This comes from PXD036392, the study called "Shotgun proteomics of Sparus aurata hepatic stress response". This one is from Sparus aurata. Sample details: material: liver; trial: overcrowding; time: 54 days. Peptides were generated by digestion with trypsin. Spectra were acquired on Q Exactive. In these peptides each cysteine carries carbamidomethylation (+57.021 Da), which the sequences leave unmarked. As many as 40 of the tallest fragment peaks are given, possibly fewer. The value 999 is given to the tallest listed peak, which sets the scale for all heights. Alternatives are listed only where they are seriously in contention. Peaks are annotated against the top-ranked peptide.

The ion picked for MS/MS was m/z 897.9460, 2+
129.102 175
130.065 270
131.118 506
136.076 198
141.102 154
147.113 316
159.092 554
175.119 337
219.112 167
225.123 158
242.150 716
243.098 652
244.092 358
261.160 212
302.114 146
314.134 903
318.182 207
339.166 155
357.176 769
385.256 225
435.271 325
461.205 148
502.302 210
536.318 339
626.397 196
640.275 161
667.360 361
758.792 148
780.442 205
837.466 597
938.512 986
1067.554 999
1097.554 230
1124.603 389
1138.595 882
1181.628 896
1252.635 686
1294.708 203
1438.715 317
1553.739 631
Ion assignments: 1067.55 -> y9; 938.51 -> y8; 1138.60 -> y10; 357.18 -> b3; 242.15 -> b2; 1252.64 -> y11; 1553.74 -> y13; 837.47 -> y7; 159.09 -> immonium W; 667.36 -> y5; 244.09 -> internal-QD; 536.32 -> y4; 175.12 -> y1; 435.27 -> y3; 1438.72 -> y12; 261.16 -> internal-FI; 780.44 -> y6; 640.28 -> b5-NH3; 225.12 -> b2-NH3; 339.17 -> b3-H2O; 302.11 -> internal-DW
Peptide call: LQDWNAETGLMTFIR, secure, 99%
Chemical formula: C80H123N21O24S
Theoretical neutral mass: 1793.8771 Da
Bond coverage: 12 of 14
Protein match: Kynurenine 3-monooxygenase (KMO, A0A671TTI4)
Location: 129-143
Taxon: Sparus aurata
Measured neutral mass: 1793.877 Da
Order taken from the database: L1-Q2, F13-I14